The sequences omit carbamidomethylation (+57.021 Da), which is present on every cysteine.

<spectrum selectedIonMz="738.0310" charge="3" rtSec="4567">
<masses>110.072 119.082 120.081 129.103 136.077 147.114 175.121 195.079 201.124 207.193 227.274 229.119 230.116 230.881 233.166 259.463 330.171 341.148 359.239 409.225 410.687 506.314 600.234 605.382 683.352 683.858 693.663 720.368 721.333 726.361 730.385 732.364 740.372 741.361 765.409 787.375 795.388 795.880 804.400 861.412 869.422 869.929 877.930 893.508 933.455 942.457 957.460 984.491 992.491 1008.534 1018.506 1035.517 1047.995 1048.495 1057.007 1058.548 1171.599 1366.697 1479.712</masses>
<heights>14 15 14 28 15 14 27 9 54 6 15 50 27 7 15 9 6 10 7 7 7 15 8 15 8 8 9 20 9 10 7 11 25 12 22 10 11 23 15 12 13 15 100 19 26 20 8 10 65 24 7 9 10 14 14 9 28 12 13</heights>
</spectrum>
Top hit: VETQFQNGHYDKCVFALR
Confidence: 99%
Alternatives: nothing close
Elemental formula: C98H146N28O29S
Calculated mass: 2211.0531 Da
Error: +8.2 ppm
Intensity explained: 69%
Bond coverage: 15 of 17
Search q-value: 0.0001
Source protein: Acetyl-CoA carboxylase 1 (ACACA, Q13085)
Order not shown by the fragments: G8-H9, A16-L17
What each peak is:
- 175.121: y(1)
- 359.239: y(3)
- 506.314: y(4)
- 605.382: y(5)
- 765.409: y(6)
- 893.508: y(7)
- 1008.534: y(8)
- 1171.599: y(9)
- 683.352: y(11)++
- 1479.712: y(12)
- 740.372: y(12)++
- 804.400: y(13)++
- 877.930: y(14)++
- 992.491: y(16)++
- 1057.007: y(17)++
- 229.119: b(2)
- 330.171: b(3)
- 795.388: y(13)-H2O++
- 795.880: y(13)-NH3++
- 869.422: y(14)-NH3++
- 933.455: y(15)-NH3++
- 1047.995: y(17)-H2O++
- 1048.495: y(17)-NH3++
- 201.124: a(2)
- 732.364: prec-NH3+++
- 230.116: int. TQ
- 110.072: H immonium
- 120.081: F immonium
- 136.077: Y immonium
- 683.858: y(11)++ M+1
- 869.929: y(14)-NH3++ M+1

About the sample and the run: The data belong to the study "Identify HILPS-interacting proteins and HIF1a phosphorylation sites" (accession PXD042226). The biological source of the sample is Homo sapiens. Conditions of this sample: material: RNA pull-down eluate; treatment: bait: biotinylated sense HILPS RNA. Digest: trypsin. Acquisition details: instrument Q Exactive, fragmentation HCD.